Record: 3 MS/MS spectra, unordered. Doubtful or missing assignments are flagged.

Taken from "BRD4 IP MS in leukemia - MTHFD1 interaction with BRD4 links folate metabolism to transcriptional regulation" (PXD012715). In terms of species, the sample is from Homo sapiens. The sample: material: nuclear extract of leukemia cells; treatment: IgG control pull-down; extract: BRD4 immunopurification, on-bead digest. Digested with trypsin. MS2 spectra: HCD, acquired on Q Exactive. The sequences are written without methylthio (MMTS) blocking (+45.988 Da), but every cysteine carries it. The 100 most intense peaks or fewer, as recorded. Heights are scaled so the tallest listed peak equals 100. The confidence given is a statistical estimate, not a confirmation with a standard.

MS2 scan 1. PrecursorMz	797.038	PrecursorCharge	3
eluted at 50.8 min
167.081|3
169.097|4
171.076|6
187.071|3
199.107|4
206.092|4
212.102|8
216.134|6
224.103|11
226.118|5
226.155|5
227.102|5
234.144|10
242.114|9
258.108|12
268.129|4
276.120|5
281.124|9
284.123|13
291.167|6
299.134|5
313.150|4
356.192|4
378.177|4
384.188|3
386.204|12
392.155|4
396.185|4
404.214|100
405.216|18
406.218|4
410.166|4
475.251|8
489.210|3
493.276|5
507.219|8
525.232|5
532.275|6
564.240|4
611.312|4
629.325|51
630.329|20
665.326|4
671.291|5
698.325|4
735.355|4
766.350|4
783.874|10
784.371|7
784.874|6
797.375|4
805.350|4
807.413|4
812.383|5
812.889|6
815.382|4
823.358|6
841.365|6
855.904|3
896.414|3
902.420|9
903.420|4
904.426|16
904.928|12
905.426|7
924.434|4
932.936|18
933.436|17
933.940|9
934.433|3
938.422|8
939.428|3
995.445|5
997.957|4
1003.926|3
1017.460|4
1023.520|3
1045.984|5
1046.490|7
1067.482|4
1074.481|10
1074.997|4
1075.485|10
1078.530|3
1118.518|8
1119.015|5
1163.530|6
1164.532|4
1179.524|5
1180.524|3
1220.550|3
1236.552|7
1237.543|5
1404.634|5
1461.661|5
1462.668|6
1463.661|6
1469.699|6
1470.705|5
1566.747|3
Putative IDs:
1) GPSGPQGP[+15.9949]GGPP[+15.9949]GP[+15.9949]KGNSGEPGAP[+15.9949]GSK 0.20
2) GPSGPQGP[+15.9949]GGP[+15.9949]P[+15.9949]GPKGNSGEPGAP[+15.9949]GSK 0.15
3) none of these 0.65
Ions assigned for the leading candidate:
* 171.076 = int. GP[+15.9949]
* 187.071 = int. GE
* 199.107 = int. EP-28
* 212.102 = int. GGP
* 216.134 = y2-18
* 224.103 = b3-18
* 226.118 = int. PQ
* 227.102 = int. EP
* 234.144 = y2
* 242.114 = b3
* 258.108 = int. P[+15.9949]GS
* 268.129 = int. GPP[+15.9949]
* 281.124 = b4-18
* 284.123 = int. P[+15.9949]GP[+15.9949]
* 291.167 = y3
* 299.134 = b4
* 356.192 = int. GP[+15.9949]KG
* 378.177 = b5-18
* 386.204 = y4-18
* 396.185 = b5
* 404.214 = y4
* 405.216 = y4 iso1
* 406.218 = y4 iso2
* 475.251 = y5
* 507.219 = b6-17
* 532.275 = y6
* 564.240 = b7-17
* 611.312 = y7-18
* 629.325 = y7
* 630.329 = y7 iso1
* 815.382 = y9
* 896.414 = y20-17(2+)
* 902.420 = y10
* 903.420 = y10 iso1
* 924.434 = y21-18(2+)
* 1045.984 = y23(2+)
* 1046.490 = y23(2+) iso1

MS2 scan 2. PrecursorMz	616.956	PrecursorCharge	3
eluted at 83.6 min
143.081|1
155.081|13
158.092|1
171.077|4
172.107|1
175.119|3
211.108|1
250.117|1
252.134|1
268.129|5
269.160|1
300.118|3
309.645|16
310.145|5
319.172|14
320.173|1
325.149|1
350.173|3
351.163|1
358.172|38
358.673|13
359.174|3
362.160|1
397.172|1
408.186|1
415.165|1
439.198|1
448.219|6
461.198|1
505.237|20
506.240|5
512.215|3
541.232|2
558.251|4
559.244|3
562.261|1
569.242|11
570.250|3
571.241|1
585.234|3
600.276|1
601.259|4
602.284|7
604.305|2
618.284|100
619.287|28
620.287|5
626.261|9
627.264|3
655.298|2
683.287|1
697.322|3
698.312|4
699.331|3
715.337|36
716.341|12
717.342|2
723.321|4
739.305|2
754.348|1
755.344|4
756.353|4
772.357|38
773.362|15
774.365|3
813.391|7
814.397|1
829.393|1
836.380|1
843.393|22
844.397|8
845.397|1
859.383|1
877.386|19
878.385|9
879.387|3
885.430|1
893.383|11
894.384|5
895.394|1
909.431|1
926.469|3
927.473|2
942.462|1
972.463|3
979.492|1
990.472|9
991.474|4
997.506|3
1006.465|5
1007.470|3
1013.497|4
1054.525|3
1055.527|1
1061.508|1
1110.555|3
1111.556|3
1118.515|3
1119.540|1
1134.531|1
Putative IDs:
1) GPP[+15.9949]GPM[+15.9949]GPP[+15.9949]GLAGPP[+15.9949]GESGR 0.20
2) GPP[+15.9949]GP[+15.9949]M[+15.9949]GPPGLAGPP[+15.9949]GESGR 0.15
3) GPP[+15.9949]GP[+15.9949]MGPP[+15.9949]GLAGPP[+15.9949]GESGR 0.05
4) GPP[+15.9949]GPM[+15.9949]GP[+15.9949]PGLAGPP[+15.9949]GESGR 0.05
5) none of these 0.55
Ions assigned for the leading candidate:
* 143.081 = int. P[+15.9949]G-28
* 155.081 = b2
* 158.092 = y1-17
* 171.077 = int. P[+15.9949]G
* 175.119 = y1
* 211.108 = int. PP[+15.9949]
* 250.117 = b3-18
* 268.129 = b3
* 300.118 = int. P[+15.9949]GE
* 309.645 = y6(2+)
* 310.145 = y6(2+) iso1
* 319.172 = y3
* 320.173 = y3 iso1
* 325.149 = b4
* 358.172 = y7(2+)
* 358.673 = y7(2+) iso1
* 359.174 = y7(2+) iso2
* 397.172 = int. PP[+15.9949]GE
* 415.165 = int. P[+15.9949]GPM[+15.9949]
* 448.219 = y4
* 505.237 = y5
* 506.240 = y5 iso1
* 512.215 = int. PP[+15.9949]GPM[+15.9949]
* 541.232 = int. PP[+15.9949]GESG
* 562.261 = b7-64
* 569.242 = b6
* 570.250 = b6 iso1
* 600.276 = y6-18
* 601.259 = y6-17
* 626.261 = b7
* 627.264 = b7 iso1
* 697.322 = y7-18
* 698.312 = y7-17
* 715.337 = y7
* 716.341 = y7 iso1
* 717.342 = y7 iso2
* 754.348 = y8-18
* 772.357 = y8
* 773.362 = y8 iso1
* 774.365 = y8 iso2
* 829.393 = b10-64
* 843.393 = y9
* 844.397 = y9 iso1
* 845.397 = y9 iso2
* 893.383 = b10
* 894.384 = b10 iso1
* 895.394 = b10 iso2
* 942.462 = b11-64
* 1006.465 = b11
* 1007.470 = b11 iso1
* 1013.497 = y11
* 1134.531 = b13

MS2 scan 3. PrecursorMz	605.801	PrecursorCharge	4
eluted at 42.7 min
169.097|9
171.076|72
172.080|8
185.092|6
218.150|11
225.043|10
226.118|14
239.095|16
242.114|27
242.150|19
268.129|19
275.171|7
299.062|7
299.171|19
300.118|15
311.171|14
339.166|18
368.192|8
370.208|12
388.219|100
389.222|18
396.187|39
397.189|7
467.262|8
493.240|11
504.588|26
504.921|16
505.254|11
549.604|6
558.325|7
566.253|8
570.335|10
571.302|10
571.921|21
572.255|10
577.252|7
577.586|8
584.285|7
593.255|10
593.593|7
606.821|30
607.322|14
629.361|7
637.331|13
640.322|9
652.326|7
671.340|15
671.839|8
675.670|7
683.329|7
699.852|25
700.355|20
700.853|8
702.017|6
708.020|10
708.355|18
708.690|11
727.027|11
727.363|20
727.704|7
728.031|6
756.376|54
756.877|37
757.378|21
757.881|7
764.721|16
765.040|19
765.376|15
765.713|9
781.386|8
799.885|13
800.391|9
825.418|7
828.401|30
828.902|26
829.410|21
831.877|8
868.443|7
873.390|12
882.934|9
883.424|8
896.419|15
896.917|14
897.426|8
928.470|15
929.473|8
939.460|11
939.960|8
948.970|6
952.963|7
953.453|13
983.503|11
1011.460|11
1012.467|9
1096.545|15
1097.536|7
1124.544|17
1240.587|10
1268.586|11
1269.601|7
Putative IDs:
1) GSPGPAGP[+15.9949]KGSP[+15.9949]GEAGRP[+15.9949]GEAGLP[+15.9949]GAK 0.60
2) GSP[+15.9949]GPAGPKGSP[+15.9949]GEAGRP[+15.9949]GEAGLP[+15.9949]GAK 0.05
3) none of these 0.35
Ions assigned for the leading candidate:
* 169.097 = int. PA
* 171.076 = int. GP[+15.9949]
* 172.080 = int. GP[+15.9949] iso1
* 185.092 = int. SP
* 218.150 = y2
* 226.118 = int. GPA
* 242.114 = b3
* 242.150 = int. P[+15.9949]K
* 275.171 = y3
* 299.171 = int. GP[+15.9949]K
* 300.118 = int. P[+15.9949]GE
* 339.166 = int. SPGP
* 368.192 = a5
* 370.208 = y4-18
* 388.219 = y4
* 389.222 = y4 iso1
* 396.187 = b5
* 397.189 = b5 iso1
* 467.262 = int. PAGP[+15.9949]K
* 493.240 = int. PGPAGP[+15.9949]
* 504.588 = y16(3+)
* 504.921 = y16(3+) iso1
* 505.254 = y16(3+) iso2
* 558.325 = y6
* 571.302 = y12(2+)
* 584.285 = int. P[+15.9949]GEAGR
* 629.361 = y7
* 671.340 = y14(2+)
* 671.839 = y14(2+) iso1
* 675.670 = y22(3+)
* 699.852 = y15(2+)
* 700.355 = y15(2+) iso1
* 700.853 = y15(2+) iso2
* 708.020 = y23(3+)
* 708.355 = y23(3+) iso1
* 708.690 = y23(3+) iso2
* 727.027 = y24(3+)
* 727.363 = y24(3+) iso1
* 727.704 = y24(3+) iso2
* 728.031 = y24(3+) iso3
* 756.376 = y16(2+)
* 756.877 = y16(2+) iso1
* 757.378 = y16(2+) iso2
* 757.881 = y16(2+) iso3
* 799.885 = y17(2+)
* 800.391 = y17(2+) iso1
* 828.401 = y18(2+)
* 828.902 = y18(2+) iso1
* 829.410 = y18(2+) iso2
* 896.419 = b20(2+)
* 896.917 = b20(2+) iso1
* 897.426 = b20(2+) iso2
* 928.470 = y10
* 929.473 = y10 iso1
* 948.970 = y20(2+)